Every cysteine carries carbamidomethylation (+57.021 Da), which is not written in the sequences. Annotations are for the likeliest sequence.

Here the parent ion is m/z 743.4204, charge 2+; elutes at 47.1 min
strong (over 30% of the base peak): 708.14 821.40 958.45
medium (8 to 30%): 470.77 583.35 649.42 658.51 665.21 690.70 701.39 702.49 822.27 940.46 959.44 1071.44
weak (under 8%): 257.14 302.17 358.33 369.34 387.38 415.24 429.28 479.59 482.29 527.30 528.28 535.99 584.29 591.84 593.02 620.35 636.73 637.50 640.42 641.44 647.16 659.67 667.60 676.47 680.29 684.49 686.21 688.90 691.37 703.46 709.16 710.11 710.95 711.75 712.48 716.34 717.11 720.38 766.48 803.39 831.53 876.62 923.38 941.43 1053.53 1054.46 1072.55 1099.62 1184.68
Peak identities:
y(4): 482.29
y(5): 583.35
y(6): 720.38
y(7): 821.40
y(8): 958.45
y(9): 1071.44
y(10): 1184.68
y(11)++: 658.51
y(12)++: 708.14
b(3): 302.17
b(4): 415.24
b(6): 665.21
b(7): 766.48
y(7)-H2O: 803.39
y(8)-H2O: 940.46
y(8)-H2O++: 470.77
y(9)-H2O: 1053.53
y(11)-H2O++: 649.42
b(10)-H2O: 1099.62
y(5) isotope: 584.29
y(7) isotope: 822.27
y(8) isotope: 959.44
y(9) isotope: 1072.55
Top hit: AVMLLHTHTITSR(+6.02)
Confidence in the match: 0.99
Mods: a heavy SILAC label on R13
Formula: C58[13C]6H110N20O18S
Calculated monoisotopic mass: 1484.8229 Da
Error: +2.3 ppm
Intensity explained: 65%
Cleavages seen: 9 of 12
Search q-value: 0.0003
Source protein: Stalled ribosome sensor GCN1 (GCN1, Q92616)
Taxon: Homo sapiens

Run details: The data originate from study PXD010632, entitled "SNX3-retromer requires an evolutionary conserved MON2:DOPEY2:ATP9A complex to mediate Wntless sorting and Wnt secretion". Species of origin: Homo sapiens. SILAC-labelled (light/medium/heavy) RPE-1 cells lysed in NP40 buffer; GFP nanotrap immunoisolation; pooled beads eluted in LDS buffer; SDS-PAGE separation; LC-MS/MS on LTQ Orbitrap Velos. Conditions of this sample: strain: RPE-1; material: cell lysate; extract: GFP nanotrap immunoprecipitation; silac channels: GFP (light), GFP-SNX3 (medium), GFP-SNX12 (heavy). The sample was digested using trypsin. MS2 spectra: CID, acquired on LTQ Orbitrap Velos. Expect fragment mass errors of up to 0.5 m/z.